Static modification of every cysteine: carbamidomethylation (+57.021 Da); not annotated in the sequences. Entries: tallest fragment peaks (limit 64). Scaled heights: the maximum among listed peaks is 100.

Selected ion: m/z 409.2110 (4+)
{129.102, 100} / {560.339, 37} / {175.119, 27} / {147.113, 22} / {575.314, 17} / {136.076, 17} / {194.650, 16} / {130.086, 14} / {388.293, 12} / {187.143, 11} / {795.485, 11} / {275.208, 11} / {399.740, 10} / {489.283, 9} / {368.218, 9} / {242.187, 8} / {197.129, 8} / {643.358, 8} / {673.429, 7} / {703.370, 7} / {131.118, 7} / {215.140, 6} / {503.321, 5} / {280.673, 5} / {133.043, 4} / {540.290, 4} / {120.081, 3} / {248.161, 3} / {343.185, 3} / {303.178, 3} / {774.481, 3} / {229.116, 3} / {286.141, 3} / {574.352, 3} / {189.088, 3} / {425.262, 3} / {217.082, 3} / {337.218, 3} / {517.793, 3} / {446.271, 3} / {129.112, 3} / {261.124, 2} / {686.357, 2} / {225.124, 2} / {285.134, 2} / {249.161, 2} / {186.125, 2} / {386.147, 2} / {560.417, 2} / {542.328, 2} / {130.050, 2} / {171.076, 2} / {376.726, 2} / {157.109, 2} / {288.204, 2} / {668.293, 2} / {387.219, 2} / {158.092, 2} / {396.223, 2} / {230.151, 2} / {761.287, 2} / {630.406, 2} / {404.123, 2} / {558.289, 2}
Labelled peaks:
147.113: y1 +K
275.208: y2 +K
388.293: y3 +L
194.650: y3++
503.321: y4 +D
560.339: y5 +G
280.673: y5++
673.429: y6 +I
337.218: y6++
774.481: y7 +T
129.102: y1-H2O
130.086: y1-NH3
542.328: y5-H2O
558.289: y10-NH3++
286.141: int(IGD)
404.123: int(CNE)
133.043: C(cam) immonium
Putative IDs:
1. VKCNENDTIGDLKK [secure, 99%]
Molecular formula: C67H116N20O25S; Bonds covered: 7 of 13; Observed mass: 1632.815 Da; Order not fixed by the main ion series: V1-D7

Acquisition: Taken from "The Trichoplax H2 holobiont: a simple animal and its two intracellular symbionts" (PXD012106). The sample was prepared from Trichoplax sp. H2. Experimental condition: material: whole animals. The proteins underwent trypsin digestion. Acquisition: HCD on Q Exactive.